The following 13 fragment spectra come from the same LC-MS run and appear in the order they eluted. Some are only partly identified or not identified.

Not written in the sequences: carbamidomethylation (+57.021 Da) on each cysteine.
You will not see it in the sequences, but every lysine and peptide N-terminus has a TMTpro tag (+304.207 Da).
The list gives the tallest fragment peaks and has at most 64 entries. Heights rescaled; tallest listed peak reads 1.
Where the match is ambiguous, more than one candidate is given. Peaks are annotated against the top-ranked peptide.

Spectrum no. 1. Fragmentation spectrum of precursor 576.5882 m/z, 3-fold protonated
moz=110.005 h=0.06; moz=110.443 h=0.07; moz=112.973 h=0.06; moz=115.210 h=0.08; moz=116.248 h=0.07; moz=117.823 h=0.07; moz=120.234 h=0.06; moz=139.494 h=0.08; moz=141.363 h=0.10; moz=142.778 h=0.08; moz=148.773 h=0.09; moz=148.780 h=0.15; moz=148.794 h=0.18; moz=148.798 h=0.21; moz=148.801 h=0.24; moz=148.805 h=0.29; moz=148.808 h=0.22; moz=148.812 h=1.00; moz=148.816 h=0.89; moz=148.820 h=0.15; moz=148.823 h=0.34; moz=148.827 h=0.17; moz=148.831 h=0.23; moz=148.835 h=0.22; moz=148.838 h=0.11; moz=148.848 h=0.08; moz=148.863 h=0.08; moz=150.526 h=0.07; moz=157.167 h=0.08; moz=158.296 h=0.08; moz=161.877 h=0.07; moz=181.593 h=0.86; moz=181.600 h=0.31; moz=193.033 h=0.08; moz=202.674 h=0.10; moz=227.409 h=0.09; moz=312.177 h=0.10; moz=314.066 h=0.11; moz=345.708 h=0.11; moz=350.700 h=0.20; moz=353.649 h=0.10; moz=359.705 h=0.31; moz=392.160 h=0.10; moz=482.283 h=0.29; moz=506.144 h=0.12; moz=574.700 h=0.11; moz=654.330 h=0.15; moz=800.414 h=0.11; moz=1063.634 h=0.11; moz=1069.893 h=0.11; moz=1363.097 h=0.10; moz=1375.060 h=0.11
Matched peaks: 482.28 = y4; 654.33 = y6; 312.18 = y2
Top candidate: S[Phospho]DGSLDDGDGIHR
Certainty: leaning, 70%
Could also be: SDGS[Phospho]LDDGDGIHR - doubtful, 20%
The site of the modification is ambiguous.

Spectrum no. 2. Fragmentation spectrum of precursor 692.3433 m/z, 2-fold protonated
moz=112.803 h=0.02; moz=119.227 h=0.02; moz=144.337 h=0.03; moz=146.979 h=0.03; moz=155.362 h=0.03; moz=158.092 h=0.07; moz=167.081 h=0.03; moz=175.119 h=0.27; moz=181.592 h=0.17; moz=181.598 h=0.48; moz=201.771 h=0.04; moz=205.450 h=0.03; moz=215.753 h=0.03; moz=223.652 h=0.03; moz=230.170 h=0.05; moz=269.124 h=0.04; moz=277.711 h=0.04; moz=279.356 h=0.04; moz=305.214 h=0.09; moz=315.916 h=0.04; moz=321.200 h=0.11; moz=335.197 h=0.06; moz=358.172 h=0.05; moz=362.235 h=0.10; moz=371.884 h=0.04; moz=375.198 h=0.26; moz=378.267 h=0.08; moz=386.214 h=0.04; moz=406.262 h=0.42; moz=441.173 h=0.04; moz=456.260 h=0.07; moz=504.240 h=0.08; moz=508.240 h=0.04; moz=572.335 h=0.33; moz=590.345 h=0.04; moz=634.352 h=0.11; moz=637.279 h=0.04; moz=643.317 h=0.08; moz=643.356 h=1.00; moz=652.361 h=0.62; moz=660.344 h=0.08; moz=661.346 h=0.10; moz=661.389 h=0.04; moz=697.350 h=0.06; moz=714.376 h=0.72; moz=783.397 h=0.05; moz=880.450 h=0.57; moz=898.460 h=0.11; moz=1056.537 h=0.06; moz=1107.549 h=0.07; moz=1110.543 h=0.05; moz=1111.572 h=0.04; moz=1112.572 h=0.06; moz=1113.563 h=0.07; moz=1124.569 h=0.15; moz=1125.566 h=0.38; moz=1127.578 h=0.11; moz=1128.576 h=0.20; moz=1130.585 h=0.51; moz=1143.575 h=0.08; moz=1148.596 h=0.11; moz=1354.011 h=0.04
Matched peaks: 643.36 = precursor-H3PO4++; 714.38 = y6; 880.45 = b5; 406.26 = b1; 572.34 = b3-H3PO4; 175.12 = y1; 375.20 = y3; 305.21 = whole tag; 504.24 = y4; 378.27 = a1; 158.09 = y1-NH3; 697.35 = y6-NH3; 358.17 = y3-NH3; 783.40 = y7-H3PO4
Top candidate: TPS[Phospho]PIEAER
Certainty: confident, 98%
Backbone bonds with an ion: 5 of 8

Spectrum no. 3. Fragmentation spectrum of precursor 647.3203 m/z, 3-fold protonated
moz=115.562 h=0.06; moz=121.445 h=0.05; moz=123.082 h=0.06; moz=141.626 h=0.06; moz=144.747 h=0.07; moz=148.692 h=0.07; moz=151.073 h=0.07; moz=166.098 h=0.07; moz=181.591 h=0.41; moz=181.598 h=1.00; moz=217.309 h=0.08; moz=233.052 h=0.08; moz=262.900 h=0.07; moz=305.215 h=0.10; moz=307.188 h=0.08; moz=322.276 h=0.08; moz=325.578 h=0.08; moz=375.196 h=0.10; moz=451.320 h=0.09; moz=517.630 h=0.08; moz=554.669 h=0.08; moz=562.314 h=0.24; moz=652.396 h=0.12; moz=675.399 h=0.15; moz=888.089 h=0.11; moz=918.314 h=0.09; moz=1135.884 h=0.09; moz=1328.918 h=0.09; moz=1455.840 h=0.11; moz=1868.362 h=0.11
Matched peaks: 562.31 = b2; 675.40 = b3; 652.40 = y3; 305.22 = whole tag; 451.32 = y1
Top candidate: EQLS[Phospho]TSEENSK
Certainty: doubtful, 35%
Could also be: EQLSTS[Phospho]EENSK - doubtful, 30%; EQLST[Phospho]SEENSK - doubtful, 20%; something else - doubtful, 15%
The site of the modification is ambiguous.

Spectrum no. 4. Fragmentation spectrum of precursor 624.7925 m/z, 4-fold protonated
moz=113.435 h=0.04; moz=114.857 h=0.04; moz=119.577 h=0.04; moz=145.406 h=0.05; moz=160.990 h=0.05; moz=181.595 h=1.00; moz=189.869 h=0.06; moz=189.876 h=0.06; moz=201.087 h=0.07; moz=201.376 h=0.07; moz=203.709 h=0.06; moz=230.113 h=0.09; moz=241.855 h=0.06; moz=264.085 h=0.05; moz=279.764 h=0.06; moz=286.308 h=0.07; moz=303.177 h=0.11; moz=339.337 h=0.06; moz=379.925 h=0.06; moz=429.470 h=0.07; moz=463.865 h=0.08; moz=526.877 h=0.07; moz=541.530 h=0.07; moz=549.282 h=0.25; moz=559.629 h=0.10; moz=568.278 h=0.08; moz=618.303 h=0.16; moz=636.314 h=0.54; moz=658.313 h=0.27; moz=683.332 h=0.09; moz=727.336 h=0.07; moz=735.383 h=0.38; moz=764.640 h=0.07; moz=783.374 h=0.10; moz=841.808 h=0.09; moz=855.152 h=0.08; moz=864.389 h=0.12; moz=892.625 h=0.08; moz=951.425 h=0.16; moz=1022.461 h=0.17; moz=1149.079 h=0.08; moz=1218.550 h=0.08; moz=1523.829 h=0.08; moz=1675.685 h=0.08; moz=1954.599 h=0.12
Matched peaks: 636.31 = b3; 735.38 = b4; 658.31 = y5; 549.28 = b2; 1022.46 = y9-H3PO4; 618.30 = b3-H2O; 951.43 = y8-H3PO4; 864.39 = y7-H3PO4; 303.18 = y2; 230.11 = internal-TQ; 568.28 = y10-H3PO4++; 201.09 = internal-AE; 727.34 = y6-H3PO4
Top candidate: EDSVVAETQLASHS[Phospho]PEEQR
Certainty: confident, 99%
Backbone bonds with an ion: 5 of 18

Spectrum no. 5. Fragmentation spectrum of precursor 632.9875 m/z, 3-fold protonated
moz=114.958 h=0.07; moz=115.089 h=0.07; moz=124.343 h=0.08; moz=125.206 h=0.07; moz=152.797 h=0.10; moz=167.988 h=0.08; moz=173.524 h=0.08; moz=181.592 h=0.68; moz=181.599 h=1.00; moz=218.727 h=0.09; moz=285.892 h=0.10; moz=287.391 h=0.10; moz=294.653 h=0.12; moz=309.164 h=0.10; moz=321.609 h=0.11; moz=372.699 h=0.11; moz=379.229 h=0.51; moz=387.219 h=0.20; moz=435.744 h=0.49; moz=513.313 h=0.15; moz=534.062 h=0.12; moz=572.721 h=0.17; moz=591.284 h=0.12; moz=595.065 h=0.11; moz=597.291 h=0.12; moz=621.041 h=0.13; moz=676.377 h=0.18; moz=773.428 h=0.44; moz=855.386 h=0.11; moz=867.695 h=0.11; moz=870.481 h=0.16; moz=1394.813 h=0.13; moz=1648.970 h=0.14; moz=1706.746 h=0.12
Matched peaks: 435.74 = y7++; 773.43 = y6; 387.22 = y6++; 676.38 = y5; 870.48 = y7; 513.31 = y4
Top candidate: AGSVS[Phospho]PGSPPYLQPR
Certainty: leaning, 70%
Could also be: AGSVSPGS[Phospho]PPYLQPR - doubtful, 10%; AGS[Phospho]VSPGSPPYLQPR - doubtful, 5%
The site of the modification is ambiguous.

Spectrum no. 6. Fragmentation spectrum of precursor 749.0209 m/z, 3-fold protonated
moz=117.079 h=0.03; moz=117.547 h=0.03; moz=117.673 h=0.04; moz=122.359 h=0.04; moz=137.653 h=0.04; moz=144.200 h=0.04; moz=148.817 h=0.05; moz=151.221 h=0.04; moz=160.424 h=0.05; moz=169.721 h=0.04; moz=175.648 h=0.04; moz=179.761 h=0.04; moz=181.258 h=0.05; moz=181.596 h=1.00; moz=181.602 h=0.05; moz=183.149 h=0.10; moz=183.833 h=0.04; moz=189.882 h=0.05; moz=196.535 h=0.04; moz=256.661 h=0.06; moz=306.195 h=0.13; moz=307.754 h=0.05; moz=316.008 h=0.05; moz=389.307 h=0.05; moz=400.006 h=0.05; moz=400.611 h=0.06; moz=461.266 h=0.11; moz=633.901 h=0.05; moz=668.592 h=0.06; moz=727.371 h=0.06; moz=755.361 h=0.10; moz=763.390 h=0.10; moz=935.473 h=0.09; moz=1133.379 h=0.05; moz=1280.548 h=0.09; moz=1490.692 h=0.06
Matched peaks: 461.27 = b2-H3PO4; 763.39 = y7; 755.36 = b4; 935.47 = y9; 1280.55 = y12; 1490.69 = y14; 727.37 = a4
Top candidate: SS[Phospho]PVPIDDDTASIVSSDR
Certainty: leaning, 75%
Could also be: S[Phospho]SPVPIDDDTASIVSSDR - doubtful, 15%
The site of the modification is ambiguous.

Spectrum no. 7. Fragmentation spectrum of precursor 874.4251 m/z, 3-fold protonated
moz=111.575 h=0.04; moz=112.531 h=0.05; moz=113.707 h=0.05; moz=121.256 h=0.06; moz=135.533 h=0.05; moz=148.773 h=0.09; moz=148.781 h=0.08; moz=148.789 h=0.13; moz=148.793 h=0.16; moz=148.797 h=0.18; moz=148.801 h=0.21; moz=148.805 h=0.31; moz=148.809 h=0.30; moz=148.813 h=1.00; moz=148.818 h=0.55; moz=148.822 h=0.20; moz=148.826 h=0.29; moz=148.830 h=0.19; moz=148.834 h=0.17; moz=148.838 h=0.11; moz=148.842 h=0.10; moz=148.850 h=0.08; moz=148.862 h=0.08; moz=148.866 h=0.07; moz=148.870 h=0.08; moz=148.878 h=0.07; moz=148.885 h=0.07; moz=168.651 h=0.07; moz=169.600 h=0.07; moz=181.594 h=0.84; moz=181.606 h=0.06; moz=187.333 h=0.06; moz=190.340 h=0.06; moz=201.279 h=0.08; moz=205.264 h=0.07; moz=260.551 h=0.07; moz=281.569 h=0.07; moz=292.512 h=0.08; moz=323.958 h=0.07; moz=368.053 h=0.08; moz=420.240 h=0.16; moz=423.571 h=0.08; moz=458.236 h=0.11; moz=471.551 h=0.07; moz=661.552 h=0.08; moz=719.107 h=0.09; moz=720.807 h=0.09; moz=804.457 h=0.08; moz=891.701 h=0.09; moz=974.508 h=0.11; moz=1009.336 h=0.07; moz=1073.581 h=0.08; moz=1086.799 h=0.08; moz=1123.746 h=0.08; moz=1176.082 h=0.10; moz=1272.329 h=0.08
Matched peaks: 420.24 = b1; 458.24 = y4; 974.51 = y8; 1073.58 = y9
Top candidate: DPGLS[Phospho]QSHNDLVFLQQPEGR
Certainty: tentative, 40%
Could also be: DPGLSQS[Phospho]HNDLVFLQQPEGR - doubtful, 20%; something else - tentative, 40%
The site of the modification is ambiguous.

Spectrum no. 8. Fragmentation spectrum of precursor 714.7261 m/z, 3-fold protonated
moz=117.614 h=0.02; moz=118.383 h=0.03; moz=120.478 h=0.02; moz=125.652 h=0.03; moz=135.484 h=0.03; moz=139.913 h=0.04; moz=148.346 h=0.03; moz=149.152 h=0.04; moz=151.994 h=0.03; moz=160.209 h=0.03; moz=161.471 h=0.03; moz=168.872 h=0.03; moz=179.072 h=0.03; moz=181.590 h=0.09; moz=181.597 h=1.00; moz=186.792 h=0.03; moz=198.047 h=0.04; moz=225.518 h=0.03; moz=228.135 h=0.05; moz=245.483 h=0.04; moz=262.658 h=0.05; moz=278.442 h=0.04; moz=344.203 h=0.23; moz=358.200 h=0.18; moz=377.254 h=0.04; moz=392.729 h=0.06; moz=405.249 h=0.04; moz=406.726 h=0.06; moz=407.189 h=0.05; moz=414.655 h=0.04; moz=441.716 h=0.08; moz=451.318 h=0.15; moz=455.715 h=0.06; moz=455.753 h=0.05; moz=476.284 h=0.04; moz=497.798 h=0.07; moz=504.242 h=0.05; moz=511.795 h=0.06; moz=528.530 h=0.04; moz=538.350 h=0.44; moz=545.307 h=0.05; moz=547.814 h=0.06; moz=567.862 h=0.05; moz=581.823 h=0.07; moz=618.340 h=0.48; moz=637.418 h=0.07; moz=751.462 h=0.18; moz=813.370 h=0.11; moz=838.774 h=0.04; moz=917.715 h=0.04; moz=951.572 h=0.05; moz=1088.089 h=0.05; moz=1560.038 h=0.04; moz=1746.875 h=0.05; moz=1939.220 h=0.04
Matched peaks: 618.34 = b3-H3PO4; 538.35 = y2; 751.46 = y4; 451.32 = y1; 813.37 = b4; 637.42 = y3; 951.57 = y6; 405.25 = internal-PPPL; 476.28 = internal-PPPLA
Top candidate: TET[Phospho]PPPLASLNVSK
Certainty: fairly confident, 90%
Could also be: T[Phospho]ETPPPLASLNVSK - doubtful, 10%
The site of the modification is ambiguous.
Backbone bonds with an ion: 6 of 13

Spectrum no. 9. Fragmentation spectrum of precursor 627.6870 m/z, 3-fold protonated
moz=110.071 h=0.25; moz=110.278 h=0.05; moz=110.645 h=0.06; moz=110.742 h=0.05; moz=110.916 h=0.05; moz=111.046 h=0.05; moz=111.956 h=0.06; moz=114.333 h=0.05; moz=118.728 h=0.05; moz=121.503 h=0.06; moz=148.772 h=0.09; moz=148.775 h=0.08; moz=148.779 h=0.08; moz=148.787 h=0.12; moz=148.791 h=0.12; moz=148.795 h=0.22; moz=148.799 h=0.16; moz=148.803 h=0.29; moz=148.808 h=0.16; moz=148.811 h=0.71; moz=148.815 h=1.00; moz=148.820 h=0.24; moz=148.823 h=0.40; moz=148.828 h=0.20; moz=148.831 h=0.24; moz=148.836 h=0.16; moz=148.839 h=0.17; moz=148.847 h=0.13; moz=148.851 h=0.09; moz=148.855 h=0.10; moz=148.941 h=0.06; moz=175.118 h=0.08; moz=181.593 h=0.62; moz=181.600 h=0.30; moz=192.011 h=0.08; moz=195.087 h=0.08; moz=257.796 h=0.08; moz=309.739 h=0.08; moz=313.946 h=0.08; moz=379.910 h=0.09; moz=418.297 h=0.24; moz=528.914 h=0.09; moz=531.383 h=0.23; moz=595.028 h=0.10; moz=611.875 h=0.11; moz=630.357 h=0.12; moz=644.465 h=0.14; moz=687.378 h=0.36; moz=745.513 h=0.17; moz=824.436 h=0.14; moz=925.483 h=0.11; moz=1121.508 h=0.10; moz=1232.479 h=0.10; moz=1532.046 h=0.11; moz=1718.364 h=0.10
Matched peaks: 687.38 = y7-H3PO4; 110.07 = immonium H; 418.30 = b1; 531.38 = b2; 745.51 = b4; 824.44 = y8-H3PO4; 644.47 = b3; 630.36 = y6-H3PO4; 925.48 = y9-H3PO4; 611.88 = b9-H3PO4++; 595.03 = precursor-H3PO4+++; 175.12 = y1
Top candidate: LILTLTHGS[Phospho]VVSTR
Certainty: fairly confident, 90%
Could also be: LILTLTHGSVVS[Phospho]TR - doubtful, 5%
The site of the modification is ambiguous.
Backbone bonds with an ion: 5 of 13

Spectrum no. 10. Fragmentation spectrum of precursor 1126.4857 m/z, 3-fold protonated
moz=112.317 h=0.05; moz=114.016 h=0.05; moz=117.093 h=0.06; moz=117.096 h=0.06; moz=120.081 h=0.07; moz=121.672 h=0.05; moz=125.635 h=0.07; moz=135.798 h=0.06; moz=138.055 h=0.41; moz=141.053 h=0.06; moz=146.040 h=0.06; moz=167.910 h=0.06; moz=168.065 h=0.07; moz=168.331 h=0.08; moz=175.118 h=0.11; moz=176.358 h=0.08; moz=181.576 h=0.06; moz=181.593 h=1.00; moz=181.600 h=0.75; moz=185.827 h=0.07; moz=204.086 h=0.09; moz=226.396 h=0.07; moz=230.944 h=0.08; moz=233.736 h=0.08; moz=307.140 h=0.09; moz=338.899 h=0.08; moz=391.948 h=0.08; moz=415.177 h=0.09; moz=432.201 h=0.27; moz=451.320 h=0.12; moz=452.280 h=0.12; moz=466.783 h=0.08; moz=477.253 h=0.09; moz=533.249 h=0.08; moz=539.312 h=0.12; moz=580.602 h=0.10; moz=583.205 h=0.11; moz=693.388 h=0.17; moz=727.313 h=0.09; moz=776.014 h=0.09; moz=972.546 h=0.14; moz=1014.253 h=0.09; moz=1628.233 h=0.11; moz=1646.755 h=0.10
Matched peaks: 432.20 = y3; 693.39 = b4; 972.55 = b7-H3PO4; 539.31 = b2; 452.28 = b1; 175.12 = y1; 415.18 = y3-NH3; 533.25 = y4; 120.08 = immonium F
Top candidate: FSPGPLS[Phospho]PEEEDVFYSDSQSDFTPCR
Certainty: leaning, 70%
Could also be: FSPGPLSPEEEDVFY[Phospho]SDSQSDFTPCR - doubtful, 10%; something else - doubtful, 20%
The site of the modification is ambiguous.

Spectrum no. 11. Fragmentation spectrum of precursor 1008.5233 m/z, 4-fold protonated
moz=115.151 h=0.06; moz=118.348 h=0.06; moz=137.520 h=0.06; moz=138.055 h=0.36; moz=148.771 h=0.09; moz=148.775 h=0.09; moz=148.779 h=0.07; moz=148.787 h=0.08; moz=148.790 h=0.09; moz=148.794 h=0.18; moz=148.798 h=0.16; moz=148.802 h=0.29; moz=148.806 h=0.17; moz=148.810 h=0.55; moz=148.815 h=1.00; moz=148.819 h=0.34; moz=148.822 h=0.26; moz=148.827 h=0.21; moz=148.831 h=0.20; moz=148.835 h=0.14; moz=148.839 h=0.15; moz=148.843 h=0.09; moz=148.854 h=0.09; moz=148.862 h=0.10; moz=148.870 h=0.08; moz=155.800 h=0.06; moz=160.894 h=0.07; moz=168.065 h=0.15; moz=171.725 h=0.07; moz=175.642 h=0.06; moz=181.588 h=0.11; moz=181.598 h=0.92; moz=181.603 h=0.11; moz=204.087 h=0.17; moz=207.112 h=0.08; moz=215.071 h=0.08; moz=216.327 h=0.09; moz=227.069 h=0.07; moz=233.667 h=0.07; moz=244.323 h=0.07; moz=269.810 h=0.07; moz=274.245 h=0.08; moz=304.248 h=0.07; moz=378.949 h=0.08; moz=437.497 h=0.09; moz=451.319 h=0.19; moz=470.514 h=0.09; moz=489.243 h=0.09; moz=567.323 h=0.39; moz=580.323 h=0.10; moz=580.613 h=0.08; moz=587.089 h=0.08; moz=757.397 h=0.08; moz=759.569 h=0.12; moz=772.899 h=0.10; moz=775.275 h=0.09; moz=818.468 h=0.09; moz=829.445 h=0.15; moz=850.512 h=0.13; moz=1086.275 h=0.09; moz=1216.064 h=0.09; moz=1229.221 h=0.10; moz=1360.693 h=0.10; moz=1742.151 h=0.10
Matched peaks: 567.32 = y5; 829.45 = b14++; 850.51 = y8; 580.32 = b8++; 772.90 = b13++; 818.47 = b4
Top candidate: RLEDQAAAPSSGGLGSLT[Phospho]PSAAGSTSSLAGVGLLPPTPR
Certainty: doubtful, 15%
Could also be: RLEDQAAAPSSGGLGSLTPSAAGSTSS[Phospho]LAGVGLLPPTPR - doubtful, 10%; RLEDQAAAPSSGGLGSLTPSAAGSTS[Phospho]SLAGVGLLPPTPR - doubtful, 10%; RLEDQAAAPSSGGLGSLTPSAAGS[Phospho]TSSLAGVGLLPPTPR - doubtful, 5%; something else - tentative, 60%
The site of the modification is ambiguous.

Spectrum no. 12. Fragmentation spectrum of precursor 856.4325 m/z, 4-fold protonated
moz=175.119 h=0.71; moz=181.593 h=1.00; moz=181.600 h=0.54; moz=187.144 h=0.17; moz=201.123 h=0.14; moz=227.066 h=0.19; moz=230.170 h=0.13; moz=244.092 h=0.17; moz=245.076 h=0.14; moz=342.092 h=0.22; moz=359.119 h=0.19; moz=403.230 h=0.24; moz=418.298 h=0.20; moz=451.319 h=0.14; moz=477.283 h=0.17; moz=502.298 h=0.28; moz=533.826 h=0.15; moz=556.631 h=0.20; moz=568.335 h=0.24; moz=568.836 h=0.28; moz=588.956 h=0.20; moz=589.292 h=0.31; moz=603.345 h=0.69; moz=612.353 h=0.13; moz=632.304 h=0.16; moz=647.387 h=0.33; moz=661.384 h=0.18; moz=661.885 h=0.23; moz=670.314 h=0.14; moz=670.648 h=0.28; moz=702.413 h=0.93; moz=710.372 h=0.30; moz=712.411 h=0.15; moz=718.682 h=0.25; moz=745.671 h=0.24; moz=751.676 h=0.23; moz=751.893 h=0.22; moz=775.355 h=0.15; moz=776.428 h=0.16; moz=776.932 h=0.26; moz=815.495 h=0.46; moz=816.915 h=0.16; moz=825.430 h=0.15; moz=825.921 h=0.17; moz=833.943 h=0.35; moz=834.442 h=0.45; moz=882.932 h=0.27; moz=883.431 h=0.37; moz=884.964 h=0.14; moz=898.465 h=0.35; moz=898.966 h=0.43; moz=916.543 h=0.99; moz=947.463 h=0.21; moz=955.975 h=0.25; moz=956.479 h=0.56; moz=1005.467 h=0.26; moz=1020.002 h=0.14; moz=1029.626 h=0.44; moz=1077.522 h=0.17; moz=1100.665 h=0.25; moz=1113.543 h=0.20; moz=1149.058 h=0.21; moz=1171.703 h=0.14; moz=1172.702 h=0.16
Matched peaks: 916.54 = y8; 702.41 = y6; 175.12 = y1; 603.35 = y5; 956.48 = b14-H3PO4++ 13C; 815.50 = y7; 834.44 = b12-H3PO4++ 13C; 1029.63 = y9; 898.97 = b13-H3PO4++ 13C; 883.43 = b12++ 13C; 833.94 = b12-H3PO4++; 898.47 = b13-H3PO4++; 589.29 = b12+++ 13C; 710.37 = b9++; 568.84 = b7-H3PO4++ 13C; 502.30 = y4; 670.65 = b14+++ 13C; 882.93 = b12++; 776.93 = b11-H3PO4++ 13C; 955.98 = b14-H3PO4++; 1100.67 = y10; 568.34 = b7-H3PO4++; 403.23 = y3; 661.89 = b9-H3PO4++ 13C; 751.89 = b10-H2O++; 588.96 = b12+++; 418.30 = b1; 227.07 = internal-ED-H2O; 359.12 = internal-DQD; 661.38 = b9-H3PO4++; 477.28 = b5++; 244.09 = internal-DQ; 1077.52 = b16-H3PO4++; 776.43 = b11-H3PO4++; 1172.70 = y11 13C; 533.83 = b6++; 670.31 = b14+++; 201.12 = internal-VT; 1020.00 = b15-H3PO4++; 245.08 = internal-ED; 1171.70 = y11
Top candidate: IHQNRLS[Phospho]SVTEDEDQDAALTIVTVLDR
Certainty: fairly confident, 85%
Could also be: IHQNRLSS[Phospho]VTEDEDQDAALTIVTVLDR - doubtful, 10%
The site of the modification is ambiguous.
Backbone bonds with an ion: 16 of 26

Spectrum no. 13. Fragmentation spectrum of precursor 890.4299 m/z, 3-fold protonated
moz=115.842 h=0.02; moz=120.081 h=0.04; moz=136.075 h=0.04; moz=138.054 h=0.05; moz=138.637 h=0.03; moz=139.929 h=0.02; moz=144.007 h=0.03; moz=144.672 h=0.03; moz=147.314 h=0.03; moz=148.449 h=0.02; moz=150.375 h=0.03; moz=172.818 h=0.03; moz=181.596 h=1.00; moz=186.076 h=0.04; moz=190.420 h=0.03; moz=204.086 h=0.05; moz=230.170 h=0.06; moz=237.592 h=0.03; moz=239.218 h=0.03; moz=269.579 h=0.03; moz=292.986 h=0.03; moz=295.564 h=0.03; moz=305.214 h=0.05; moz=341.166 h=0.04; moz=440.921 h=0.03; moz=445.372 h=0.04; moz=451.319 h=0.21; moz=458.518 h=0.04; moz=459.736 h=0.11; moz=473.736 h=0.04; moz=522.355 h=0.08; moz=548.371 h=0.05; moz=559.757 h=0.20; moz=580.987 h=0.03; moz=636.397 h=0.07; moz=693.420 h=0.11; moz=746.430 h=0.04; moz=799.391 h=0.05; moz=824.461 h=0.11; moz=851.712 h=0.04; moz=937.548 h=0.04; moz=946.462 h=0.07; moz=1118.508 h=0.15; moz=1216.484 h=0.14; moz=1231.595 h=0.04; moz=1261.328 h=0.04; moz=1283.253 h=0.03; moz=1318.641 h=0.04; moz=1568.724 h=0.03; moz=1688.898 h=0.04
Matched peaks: 451.32 = y1; 1118.51 = b7-H3PO4; 1216.48 = b7; 824.46 = y5; 693.42 = y4; 522.36 = y2; 636.40 = y3; 946.46 = b5-H3PO4; 305.21 = whole tag; 799.39 = b4-H3PO4; 1231.60 = b8-H3PO4; 937.55 = y6; 120.08 = immonium F; 136.08 = immonium Y
Top candidate: YFDS[Phospho]FGDLSSASAIMGNAK
Certainty: confident, 99%
Backbone bonds with an ion: 7 of 18

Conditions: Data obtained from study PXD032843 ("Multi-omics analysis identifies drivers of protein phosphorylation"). The biological material was derived from Mus musculus. Urea lysis, reduction/alkylation, Lys-C/trypsin digestion, TMT16plex (heart, kidney) or TMT11plex (liver) labelling with pooled reference channel, Fe-NTA phosphopeptide enrichment; nanoLC on Orbitrap Eclipse/Lumos, SPS-MS3, FAIMS. Sample details: strain: Collaborative Cross strains (mixed in multiplex); material: heart; treatment: fasted 6 hours; extract: Fe-NTA phosphopeptide enrichment; multiplexed samples: male and female mice of 58 Collaborative Cross strains plus pooled reference. The enzyme used for digestion was trypsin. Which fragmentation method? HCD.